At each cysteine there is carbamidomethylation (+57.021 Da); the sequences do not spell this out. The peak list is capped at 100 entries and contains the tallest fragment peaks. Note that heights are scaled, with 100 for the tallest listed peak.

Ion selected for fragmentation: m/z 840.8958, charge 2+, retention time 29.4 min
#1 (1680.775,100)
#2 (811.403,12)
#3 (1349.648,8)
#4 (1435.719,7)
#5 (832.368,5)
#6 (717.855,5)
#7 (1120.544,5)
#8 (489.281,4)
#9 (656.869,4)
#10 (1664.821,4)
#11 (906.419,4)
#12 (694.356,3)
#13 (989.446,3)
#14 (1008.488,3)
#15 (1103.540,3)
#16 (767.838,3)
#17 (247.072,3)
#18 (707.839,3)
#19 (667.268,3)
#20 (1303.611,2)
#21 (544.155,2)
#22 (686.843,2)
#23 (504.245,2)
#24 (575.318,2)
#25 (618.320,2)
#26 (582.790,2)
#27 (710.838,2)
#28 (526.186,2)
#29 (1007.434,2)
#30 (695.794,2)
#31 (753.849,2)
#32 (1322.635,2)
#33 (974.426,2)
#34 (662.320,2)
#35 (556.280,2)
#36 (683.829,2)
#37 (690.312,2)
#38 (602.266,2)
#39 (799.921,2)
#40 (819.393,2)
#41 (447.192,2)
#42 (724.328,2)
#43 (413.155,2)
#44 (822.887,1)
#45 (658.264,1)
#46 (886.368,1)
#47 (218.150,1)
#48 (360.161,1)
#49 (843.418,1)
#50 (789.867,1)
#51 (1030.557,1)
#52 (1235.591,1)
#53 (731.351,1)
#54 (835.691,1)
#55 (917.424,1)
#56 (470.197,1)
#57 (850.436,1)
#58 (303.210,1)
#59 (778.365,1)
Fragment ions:
- y2, 218.150
- b2, 247.072
- b3, 360.161
- b4, 447.192
- y9^2+, 504.245
- y5, 575.318
- y13^2+, 717.855
- b14^2+, 767.838
- precursor-NH3^2+, 832.368
- y8, 906.419
- y9-H2O, 989.446
- y10-NH3, 1103.540
- y10, 1120.544
- y12-H2O, 1303.611
- precursor, 1680.775
Candidates, best first:
#1 DMISNLTEDSKNDAK | confident
Monoisotopic mass: 1679.7672 Da
Share of listed intensity explained: 57%
Backbone bonds with an ion: 9 of 14
From protein: GreA/GreB family elongation factor (SAMN05444388_10611, A0A1M5PQW4)
Taxon: Flavobacterium johnsoniae
Precursor neutral mass: 1679.777 Da
Stretches of unproven order: D1-M2, E8-S10, K11-D13

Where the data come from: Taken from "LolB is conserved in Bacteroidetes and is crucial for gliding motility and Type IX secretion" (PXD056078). Species: Flavobacterium johnsoniae. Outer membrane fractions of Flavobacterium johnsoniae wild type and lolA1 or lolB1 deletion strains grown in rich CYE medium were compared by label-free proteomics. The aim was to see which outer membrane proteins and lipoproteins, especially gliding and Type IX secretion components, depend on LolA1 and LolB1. The protease here was trypsin. Acquisition was done on timsTOF Pro.